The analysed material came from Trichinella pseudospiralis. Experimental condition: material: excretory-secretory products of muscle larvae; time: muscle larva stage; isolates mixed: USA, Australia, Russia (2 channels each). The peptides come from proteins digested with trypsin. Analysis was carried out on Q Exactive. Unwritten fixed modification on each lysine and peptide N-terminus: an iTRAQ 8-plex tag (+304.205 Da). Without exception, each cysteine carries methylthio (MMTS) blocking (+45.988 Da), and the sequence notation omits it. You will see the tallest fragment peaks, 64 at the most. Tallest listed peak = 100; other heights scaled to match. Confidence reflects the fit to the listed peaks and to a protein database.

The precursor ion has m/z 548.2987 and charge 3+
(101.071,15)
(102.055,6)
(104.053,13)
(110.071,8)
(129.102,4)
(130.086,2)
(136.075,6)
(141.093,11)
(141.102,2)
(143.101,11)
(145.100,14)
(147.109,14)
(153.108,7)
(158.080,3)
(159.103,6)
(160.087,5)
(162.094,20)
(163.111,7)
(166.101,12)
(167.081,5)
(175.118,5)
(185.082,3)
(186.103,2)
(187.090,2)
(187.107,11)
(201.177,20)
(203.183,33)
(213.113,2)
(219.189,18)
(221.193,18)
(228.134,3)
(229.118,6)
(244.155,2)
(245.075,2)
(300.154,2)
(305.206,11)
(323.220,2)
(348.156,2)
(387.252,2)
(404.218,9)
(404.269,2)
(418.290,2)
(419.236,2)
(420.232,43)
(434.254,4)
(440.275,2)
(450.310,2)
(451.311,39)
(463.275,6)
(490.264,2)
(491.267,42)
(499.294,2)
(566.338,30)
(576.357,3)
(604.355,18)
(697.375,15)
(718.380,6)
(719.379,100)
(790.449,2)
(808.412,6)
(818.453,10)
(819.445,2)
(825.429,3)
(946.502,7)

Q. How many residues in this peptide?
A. A total of 9 residues.

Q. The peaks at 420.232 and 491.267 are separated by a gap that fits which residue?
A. Gap of 71.035 observed, consistent with residue mass 71.037 for alanine (A).

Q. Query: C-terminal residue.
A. Lysine (K)

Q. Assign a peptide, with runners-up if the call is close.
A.
1) DALN(deam)VQMDK - 99%

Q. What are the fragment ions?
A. y1 451.311, y2 566.338, y3 697.375, y4 825.429, b1 420.232, b2 491.267, b3 604.355, b4 719.379, b5 818.453, b6 946.502, y4-17 808.412, y4-18^2 404.218, a2 463.275, a3 576.357, a5 790.449, int(ALN(deam)) 300.154, imm(Q) 101.071, imm(M) 104.053, cleaved tag 305.206

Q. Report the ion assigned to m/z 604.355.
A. The peak at m/z 604.355 belongs to b3, i.e. the first 3 residues (DAL), charge 1+.

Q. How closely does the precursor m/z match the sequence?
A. The calculated m/z is 548.3025, so the error is -7.0 ppm.